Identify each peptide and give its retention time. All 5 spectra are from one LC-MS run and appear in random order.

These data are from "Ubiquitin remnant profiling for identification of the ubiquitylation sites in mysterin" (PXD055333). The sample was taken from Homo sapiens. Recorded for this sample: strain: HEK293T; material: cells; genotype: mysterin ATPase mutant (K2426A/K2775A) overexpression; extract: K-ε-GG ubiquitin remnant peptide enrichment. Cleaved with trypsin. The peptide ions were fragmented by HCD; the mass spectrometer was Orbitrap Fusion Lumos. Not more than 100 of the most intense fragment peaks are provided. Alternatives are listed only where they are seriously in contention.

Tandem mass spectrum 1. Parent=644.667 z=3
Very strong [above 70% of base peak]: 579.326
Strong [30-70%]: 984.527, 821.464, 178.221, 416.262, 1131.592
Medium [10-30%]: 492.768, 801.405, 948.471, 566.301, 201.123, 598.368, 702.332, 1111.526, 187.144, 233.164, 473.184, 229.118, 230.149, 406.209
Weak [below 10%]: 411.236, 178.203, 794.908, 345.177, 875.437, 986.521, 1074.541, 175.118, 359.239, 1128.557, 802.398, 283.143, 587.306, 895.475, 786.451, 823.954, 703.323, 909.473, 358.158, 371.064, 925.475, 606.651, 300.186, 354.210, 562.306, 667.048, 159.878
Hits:
1. TKDIEDVFYK[GG]YGAIR (confidence 99%)
Fragment annotation: 175.118 y1, 201.123 internal-DI-CO, 229.118 internal-DI, 230.149 b2, 345.177 b3, 359.239 y3, 406.209 internal-YK[GG], 411.236 y6 2+, 416.262 y4, 492.768 y7 2+, 566.301 y8 2+, 579.326 y5, 587.306 b5, 702.332 b6, 801.405 b7, 821.464 y6, 948.471 b8, 984.527 y7, 1111.526 b9, 1131.592 y8
tR = 69.8 min

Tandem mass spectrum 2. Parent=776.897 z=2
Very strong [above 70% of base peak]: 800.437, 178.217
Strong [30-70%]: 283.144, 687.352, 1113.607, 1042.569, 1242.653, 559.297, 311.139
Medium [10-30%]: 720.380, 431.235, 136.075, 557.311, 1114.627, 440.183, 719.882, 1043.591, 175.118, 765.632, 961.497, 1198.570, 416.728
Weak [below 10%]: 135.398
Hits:
1. FYEAK[GG]LQQQQR (confidence 99%)
Fragment annotation: 136.075 Y immonium, 175.118 y1, 283.144 a2, 311.139 b2, 431.235 y3, 440.183 b3, 557.311 y8 2+, 559.297 y4, 687.352 y5, 800.437 y6, 1042.569 y7, 1113.607 y8, 1242.653 y9
tR = 44.5 min

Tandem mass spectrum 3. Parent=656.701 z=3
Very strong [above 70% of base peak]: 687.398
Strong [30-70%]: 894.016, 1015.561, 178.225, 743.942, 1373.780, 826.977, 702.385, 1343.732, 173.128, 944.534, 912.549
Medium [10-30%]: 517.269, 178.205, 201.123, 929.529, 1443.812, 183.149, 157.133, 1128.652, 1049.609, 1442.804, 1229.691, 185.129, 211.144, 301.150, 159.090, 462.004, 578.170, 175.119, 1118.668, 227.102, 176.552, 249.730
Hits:
1. LSDPIVNTLAK[GG]NSNLVR (confidence 99%)
Fragment annotation: 173.128 a2, 175.119 y1, 201.123 b2, 702.385 y6, 826.977 y14 2+, 944.534 y7, 1015.561 y8, 1128.652 y9, 1229.691 y10, 1343.732 y11, 1442.804 y12, 1443.812 y12 isotope
tR = 74.1 min

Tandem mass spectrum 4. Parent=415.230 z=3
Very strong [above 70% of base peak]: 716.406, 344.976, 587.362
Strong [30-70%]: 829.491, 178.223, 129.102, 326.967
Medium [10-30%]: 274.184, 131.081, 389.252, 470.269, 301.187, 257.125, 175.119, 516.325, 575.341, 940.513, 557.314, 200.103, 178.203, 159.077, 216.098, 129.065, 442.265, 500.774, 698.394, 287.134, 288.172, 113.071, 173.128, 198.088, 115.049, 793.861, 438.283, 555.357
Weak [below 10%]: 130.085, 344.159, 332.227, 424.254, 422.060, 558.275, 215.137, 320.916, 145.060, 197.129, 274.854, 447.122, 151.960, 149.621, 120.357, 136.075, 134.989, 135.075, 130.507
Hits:
1. ASGAQLEAK[GG]VR (confidence 99%)
Fragment annotation: 129.065 internal-GA, 131.081 a2, 145.060 internal-SG, 159.077 b2, 175.119 y1, 198.088 b3-H2O, 200.103 internal-AQ, 216.098 b3, 257.125 internal-GAQ, 274.184 y2, 287.134 b4, 344.159 internal-SGAQ, 470.269 y7-H2O 2+, 516.325 y3, 587.362 y4, 698.394 y5-H2O, 716.406 y5, 829.491 y6, 940.513 y7-NH3
tR = 40.3 min

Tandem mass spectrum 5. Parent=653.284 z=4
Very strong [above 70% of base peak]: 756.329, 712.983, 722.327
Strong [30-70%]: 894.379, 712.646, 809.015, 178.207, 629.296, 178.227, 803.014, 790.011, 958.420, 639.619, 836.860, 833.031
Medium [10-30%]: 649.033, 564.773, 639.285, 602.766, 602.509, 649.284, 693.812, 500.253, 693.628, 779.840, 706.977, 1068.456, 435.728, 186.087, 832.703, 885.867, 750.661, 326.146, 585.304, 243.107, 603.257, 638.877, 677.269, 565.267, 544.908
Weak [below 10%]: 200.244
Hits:
1. GGAGTMGYKDNDGEEEEREGGAAGPR (confidence 99%)
Fragment annotation: 186.087 b3, 243.107 b4, 326.146 b5-H2O, 435.728 y9 2+, 500.253 y10 2+, 564.773 y11 2+, 585.304 y7, 629.296 y12 2+, 639.285 y18 3+, 639.619 y18 3+ isotope, 649.033 p-NH3 4+, 649.284 p-NH3 4+ isotope, 677.269 b14 2+, 693.628 y19 3+, 693.812 y13 2+, 712.646 y20 3+, 712.983 y20 3+ isotope, 722.327 y14 2+, 756.329 y21 3+, 779.840 y15 2+, 790.011 y22 3+, 809.015 y23 3+, 832.703 y24 3+, 833.031 y24 3+ isotope, 836.860 y16 2+, 885.867 y17-NH3 2+, 894.379 y17 2+, 958.420 y18 2+, 1068.456 y20 2+
tR = 43.0 min